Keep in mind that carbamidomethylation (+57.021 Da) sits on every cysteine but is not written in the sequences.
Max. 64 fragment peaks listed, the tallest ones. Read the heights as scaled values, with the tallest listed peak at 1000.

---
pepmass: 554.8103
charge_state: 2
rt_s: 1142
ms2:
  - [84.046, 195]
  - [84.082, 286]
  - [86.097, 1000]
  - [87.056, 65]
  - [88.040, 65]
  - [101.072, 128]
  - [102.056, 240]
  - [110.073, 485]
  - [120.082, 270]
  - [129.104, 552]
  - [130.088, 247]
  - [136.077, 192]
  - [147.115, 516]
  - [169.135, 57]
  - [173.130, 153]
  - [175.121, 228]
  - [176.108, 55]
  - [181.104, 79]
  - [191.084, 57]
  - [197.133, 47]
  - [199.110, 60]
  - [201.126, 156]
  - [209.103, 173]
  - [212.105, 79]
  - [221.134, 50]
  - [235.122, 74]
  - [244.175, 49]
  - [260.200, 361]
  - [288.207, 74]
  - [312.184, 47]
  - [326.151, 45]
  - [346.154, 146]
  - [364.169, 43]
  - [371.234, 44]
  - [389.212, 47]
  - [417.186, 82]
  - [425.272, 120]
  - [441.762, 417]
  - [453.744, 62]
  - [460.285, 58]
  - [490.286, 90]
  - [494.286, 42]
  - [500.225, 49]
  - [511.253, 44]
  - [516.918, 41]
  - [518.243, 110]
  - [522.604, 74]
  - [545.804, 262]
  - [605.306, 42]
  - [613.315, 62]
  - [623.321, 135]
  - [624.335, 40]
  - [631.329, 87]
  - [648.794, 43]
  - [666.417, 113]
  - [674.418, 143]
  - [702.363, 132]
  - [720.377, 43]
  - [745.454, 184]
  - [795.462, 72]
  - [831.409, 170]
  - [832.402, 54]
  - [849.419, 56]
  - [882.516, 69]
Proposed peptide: EPHATIAEIK (prob. 0.99)
Modified residues: none
Chemical formula: C49H81N13O16
Monoisotopic mass: 1107.5924 Da
Bonds covered: 8 of 9
Observed mass: 1107.606 Da
Fragment ions:
imm. E-H2O: 84.046
imm. K-NH3: 84.082
imm. L/I: 86.097
a1: 102.056
imm. H: 110.073
y1-H2O: 129.104
y1-NH3: 130.088
y1: 147.115
a2: 199.110
int(PH): 235.122
y2: 260.200
b3-H2O: 346.154
b3: 364.169
y3-H2O: 371.234
y8^2: 441.762
y4: 460.285
y9^2: 490.286
b5-H2O: 518.243
precursor-H2O^2: 545.804
b6-H2O: 631.329
y6: 674.418
b7-H2O: 702.363
b7: 720.377
y7: 745.454
b8-H2O: 831.409
b8: 849.419
y8: 882.516

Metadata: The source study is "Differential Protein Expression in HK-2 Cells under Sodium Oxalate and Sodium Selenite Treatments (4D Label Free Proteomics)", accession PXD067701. Taxonomy: Homo sapiens. Conditions of this sample: strain: HK-2; material: cells; treatment: sodium oxalate. Cleavage enzyme: trypsin. Instrument: Q Exactive; fragmentation: HCD.